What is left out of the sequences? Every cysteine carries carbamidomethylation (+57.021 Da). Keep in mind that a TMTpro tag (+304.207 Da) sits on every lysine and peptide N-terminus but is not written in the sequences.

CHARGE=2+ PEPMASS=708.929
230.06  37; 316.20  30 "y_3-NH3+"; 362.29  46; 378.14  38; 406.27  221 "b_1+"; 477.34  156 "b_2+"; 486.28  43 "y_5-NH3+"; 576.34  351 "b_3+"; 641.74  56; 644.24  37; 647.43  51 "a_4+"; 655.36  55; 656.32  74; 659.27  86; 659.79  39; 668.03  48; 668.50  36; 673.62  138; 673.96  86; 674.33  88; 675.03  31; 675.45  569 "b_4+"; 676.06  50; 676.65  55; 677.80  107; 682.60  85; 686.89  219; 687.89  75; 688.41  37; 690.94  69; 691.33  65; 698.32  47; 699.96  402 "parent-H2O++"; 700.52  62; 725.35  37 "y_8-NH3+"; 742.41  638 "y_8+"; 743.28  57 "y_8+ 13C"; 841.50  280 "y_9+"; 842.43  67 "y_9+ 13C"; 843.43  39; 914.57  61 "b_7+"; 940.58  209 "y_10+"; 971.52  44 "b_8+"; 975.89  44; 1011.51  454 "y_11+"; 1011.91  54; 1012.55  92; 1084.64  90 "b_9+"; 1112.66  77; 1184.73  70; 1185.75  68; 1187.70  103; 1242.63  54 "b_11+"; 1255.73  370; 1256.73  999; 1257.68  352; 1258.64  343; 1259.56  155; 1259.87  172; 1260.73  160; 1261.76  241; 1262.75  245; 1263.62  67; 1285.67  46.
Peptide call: TAVVPAAGLGTR, probability 99%
Modifications: only the fixed ones
Monoisotopic mass: 1415.8421 Da
Matched intensity: 41%
Bonds covered: 8 of 11
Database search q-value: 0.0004
Species: Streptomyces formicae
Observed mass: 1415.843 Da
Order not fixed by the main ion series: P5-A7, G10-T11

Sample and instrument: Derived from Streptomyces formicae. Experimental condition: material: whole-cell biomass; medium: SFM agar; time: 5 days growth. The protein sample was treated with trypsin for digestion. Which instrument and fragmentation? Orbitrap Eclipse and CID. Fragment m/z values are accurate only to about 0.5.